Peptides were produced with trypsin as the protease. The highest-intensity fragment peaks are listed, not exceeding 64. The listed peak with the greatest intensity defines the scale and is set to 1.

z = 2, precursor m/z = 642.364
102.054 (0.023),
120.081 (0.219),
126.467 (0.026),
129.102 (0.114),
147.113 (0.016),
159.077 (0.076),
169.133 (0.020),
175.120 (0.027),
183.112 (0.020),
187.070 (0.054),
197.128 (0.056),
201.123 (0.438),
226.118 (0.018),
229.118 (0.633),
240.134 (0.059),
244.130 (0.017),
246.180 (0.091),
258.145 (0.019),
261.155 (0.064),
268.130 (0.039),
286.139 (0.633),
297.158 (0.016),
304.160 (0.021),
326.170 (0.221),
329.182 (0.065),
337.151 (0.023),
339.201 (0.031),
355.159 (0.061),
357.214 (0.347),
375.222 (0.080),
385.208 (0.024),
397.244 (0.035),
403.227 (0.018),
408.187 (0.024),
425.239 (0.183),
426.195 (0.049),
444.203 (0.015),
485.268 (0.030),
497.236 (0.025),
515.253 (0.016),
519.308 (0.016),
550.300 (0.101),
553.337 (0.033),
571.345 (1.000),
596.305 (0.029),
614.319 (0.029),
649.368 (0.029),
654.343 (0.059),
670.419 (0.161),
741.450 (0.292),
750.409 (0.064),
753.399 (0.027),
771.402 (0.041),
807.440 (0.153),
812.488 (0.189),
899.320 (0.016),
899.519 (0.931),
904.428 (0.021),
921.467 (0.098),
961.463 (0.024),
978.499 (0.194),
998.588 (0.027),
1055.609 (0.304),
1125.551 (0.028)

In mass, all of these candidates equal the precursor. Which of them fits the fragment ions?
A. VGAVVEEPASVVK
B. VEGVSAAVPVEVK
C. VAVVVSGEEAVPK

The answer is B. Ion matches (b and y): 2 for A, 14 for B and 1 for C.

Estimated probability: 0.99
Ion assignments: 102.054 E immonium, 129.102 y(1)-H2O, 147.113 y(1), 169.133 int. VP-CO, 187.070 int. EG, 197.128 int. VP, 201.123 a(2), 226.118 int. GVS-H2O, 229.118 b(2), 244.130 int. GVS, 246.180 y(2), 258.145 a(3), 268.130 b(3)-H2O, 286.139 b(3), 326.170 int. PVE, 329.182 int. VSAA, 339.201 int. AAVP, 357.214 y(3)-H2O, 375.222 y(3), 385.208 b(4), 425.239 int. VPVE, 519.308 y(11)-H2O++, 553.337 y(5)-H2O, 571.345 y(5), 596.305 b(7)-H2O, 614.319 b(7), 670.419 y(6), 741.450 y(7), 812.488 y(8), 899.519 y(9), 998.588 y(10), 1055.609 y(11)
Apparently also in the isolation window: SAFGNGTVFVER, 2+, precursor 642.32. Ions: 159.077 b(2), 175.120 y(1), 304.160 y(2), 403.227 y(3), 550.300 y(4), 649.368 y(5), 750.409 y(6), 807.440 y(7), 978.499 y(9)